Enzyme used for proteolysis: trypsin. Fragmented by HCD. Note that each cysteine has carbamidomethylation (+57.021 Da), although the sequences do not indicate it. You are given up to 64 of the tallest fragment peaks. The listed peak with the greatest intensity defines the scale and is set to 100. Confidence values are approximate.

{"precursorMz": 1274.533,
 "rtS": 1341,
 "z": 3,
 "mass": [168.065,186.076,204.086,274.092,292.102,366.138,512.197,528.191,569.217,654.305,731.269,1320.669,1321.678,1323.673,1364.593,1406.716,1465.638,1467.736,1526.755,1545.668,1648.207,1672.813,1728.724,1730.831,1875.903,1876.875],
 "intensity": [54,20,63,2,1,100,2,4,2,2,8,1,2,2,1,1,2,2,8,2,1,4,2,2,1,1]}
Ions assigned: -
Best match: unassigned